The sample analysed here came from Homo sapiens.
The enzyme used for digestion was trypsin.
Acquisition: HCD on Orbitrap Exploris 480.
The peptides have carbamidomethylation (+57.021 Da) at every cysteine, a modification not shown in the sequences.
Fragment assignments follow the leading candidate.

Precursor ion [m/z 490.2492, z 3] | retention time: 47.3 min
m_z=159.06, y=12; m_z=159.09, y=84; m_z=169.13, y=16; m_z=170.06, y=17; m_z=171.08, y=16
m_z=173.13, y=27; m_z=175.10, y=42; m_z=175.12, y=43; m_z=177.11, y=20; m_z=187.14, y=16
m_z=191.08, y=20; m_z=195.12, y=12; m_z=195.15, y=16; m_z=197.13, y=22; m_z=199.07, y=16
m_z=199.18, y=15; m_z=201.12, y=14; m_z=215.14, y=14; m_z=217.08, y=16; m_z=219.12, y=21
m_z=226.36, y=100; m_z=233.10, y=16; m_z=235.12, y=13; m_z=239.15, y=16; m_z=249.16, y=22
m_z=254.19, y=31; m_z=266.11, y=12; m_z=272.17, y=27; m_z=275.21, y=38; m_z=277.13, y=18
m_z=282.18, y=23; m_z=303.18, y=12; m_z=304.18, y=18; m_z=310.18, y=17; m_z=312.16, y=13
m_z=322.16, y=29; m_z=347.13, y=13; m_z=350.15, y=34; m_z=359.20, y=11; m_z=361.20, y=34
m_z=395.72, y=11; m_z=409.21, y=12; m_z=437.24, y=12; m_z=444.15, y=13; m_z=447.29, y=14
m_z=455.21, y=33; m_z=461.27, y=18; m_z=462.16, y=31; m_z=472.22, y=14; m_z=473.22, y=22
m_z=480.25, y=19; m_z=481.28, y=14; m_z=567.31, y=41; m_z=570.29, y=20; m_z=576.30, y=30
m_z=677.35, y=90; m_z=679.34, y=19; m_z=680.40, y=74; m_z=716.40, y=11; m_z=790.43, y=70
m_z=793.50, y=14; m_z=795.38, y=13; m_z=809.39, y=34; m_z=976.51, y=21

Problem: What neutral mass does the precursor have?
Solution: 1467.726 Da. Working: subtract the proton mass 1.00728 from the m/z, then multiply by 3.

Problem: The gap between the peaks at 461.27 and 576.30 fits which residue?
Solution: The gap amounts to 115.03; the matching residue is aspartate (D) at residue mass 115.03.

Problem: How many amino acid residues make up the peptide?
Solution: Number of residues: 12.

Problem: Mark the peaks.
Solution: imm W (159.09), b2-H2O+ (199.07), b2+ (217.08), y2+ (275.21), b3-H2O+ (312.16), y7++ (395.72), y4+ (461.27), y8-NH3++ (480.25), y9++ (570.29), y5+ (576.30), y6+ (677.35), y7+ (790.43), y8+ (976.51)

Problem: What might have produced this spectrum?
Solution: ESLYWLTDADKK
Match confidence: very high

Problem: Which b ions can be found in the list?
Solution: b2.